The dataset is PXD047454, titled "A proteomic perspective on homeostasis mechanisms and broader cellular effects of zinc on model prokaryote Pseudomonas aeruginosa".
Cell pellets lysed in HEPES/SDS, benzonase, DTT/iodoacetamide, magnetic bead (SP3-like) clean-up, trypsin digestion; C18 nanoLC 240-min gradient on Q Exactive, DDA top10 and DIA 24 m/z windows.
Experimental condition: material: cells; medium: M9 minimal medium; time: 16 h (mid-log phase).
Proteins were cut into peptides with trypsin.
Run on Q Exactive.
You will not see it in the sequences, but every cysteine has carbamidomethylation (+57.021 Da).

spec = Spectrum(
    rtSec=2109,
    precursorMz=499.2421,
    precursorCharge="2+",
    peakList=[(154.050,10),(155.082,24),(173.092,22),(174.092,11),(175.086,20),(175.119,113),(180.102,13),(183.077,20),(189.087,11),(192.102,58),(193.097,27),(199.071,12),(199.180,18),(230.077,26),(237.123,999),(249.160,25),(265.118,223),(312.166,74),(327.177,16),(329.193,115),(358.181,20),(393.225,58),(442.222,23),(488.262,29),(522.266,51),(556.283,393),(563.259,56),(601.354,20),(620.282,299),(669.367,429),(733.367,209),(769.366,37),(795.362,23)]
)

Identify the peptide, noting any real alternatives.
1. TYIGSM(+15.99)PGR [0.99]

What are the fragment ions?
237.123 (a2), 669.367 (y7-CH4SO), 556.283 (y6-CH4SO), 620.282 (y6), 265.118 (b2), 733.367 (y7), 329.193 (y3), 175.119 (y1), 312.166 (y3-NH3), 563.259 (y5), 155.082 (int. PG), 358.181 (y7-H2O++)

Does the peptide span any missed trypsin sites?
Zero.

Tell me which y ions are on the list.
y1, y3, y5, y6 and y7.

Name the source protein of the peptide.
endopeptidase La (ALP65_100188, A0A3M5DGL2), residues 411 to 419 (other genes whose proteins hold it: 1).

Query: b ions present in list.
b2.